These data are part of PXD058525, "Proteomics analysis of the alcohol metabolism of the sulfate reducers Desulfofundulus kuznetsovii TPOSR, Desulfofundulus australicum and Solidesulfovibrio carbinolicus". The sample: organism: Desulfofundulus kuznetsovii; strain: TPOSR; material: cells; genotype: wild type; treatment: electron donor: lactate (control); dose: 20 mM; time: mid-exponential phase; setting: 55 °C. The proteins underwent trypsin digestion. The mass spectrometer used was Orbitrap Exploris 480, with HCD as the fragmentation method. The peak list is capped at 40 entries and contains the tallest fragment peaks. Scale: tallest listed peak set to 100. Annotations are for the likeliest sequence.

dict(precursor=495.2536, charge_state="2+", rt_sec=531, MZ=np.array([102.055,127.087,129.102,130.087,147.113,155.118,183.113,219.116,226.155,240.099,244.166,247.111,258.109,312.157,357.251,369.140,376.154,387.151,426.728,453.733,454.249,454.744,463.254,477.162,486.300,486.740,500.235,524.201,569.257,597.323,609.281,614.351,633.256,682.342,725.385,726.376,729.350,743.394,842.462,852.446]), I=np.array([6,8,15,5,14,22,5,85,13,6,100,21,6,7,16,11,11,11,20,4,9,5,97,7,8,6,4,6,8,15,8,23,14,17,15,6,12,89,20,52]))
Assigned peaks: 147.11 -> y1 +K, 244.17 -> y2 +P, 357.25 -> y3 +L, 614.35 -> y5 +QE, 743.39 -> y6 +E, 842.46 -> y7 +V, 247.11 -> b2 +M(+15.99)V, 376.15 -> b3 +E, 633.26 -> b5 +QE, 129.10 -> y1-18, 130.09 -> y1-17, 226.16 -> y2-18, 597.32 -> y5-17, 725.39 -> y6-18, 183.11 -> b2-64, 312.16 -> b3-64, 569.26 -> b5-64, 682.34 -> b6-64, 219.12 -> a2, 463.25 -> p-64^2, 486.74 -> p-17^2, 240.10 -> internal-EQ-18, 258.11 -> internal-EQ, 369.14 -> internal-EQE-18, 387.15 -> internal-EQE, 500.24 -> internal-EQEL, 102.06 -> imm(E)
Ranking:
- M(+15.99)VEQELPK 0.99
Modified residues: oxidation on M1
Calculated mass: 988.4899 Da
Precursor mass error: +2.7 ppm
From protein: 2-oxoglutarate ferredoxin oxidoreductase subunit beta (SAMN02745219_02101, A0A1M6HU90)
Observed mass: 988.493 Da
Order not fixed by the main ion series: Q4-E5